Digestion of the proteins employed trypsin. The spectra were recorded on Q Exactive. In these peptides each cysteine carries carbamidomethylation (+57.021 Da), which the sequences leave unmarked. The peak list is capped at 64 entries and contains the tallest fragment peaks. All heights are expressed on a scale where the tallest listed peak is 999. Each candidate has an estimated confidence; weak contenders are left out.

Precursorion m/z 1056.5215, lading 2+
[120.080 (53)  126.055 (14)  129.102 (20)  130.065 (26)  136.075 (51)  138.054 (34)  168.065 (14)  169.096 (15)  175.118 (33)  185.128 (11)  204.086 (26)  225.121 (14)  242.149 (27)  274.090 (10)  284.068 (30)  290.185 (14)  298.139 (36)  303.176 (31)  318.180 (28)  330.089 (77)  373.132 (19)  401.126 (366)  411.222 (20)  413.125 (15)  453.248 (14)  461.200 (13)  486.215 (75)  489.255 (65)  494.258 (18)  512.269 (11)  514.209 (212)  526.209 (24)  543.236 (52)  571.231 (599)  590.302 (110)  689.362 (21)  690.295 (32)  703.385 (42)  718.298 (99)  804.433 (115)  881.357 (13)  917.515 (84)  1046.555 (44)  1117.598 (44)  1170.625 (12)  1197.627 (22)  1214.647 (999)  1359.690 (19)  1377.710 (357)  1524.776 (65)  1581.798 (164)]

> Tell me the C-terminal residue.
Residue: arginine (R).

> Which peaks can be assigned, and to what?
175.118 [y1] | 303.176 [y2] | 489.255 [y3] | 590.302 [y4] | 703.385 [y5] | 804.433 [y6] | 917.515 [y7] | 1046.555 [y8] | 1117.598 [y9] | 1214.647 [y10] | 1377.710 [y11] | 689.362 [y11^2+] | 1524.776 [y12] | 1581.798 [y13] | 1197.627 [y10-NH3] | 1359.690 [y11-H2O] | 169.096 [internal PA] | 185.128 [internal AL] | 242.149 [internal ALG] | 298.139 [internal PAE] | 318.180 [internal LGF] | 411.222 [internal PAEI] | 461.200 [internal YPAE] | 512.269 [internal PAEIT] | 120.080 [imm. F] | 136.075 [imm. Y]

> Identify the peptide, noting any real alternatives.
1. CWALGFYPAEITLTWQR - good, 95%

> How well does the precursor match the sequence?
Calculation gives m/z 1056.5222, hence an error of -0.7 ppm.

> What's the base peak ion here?
Peak at m/z 1214.647, assigned y10: the last 10 residues (PAEITLTWQR), charge 1+.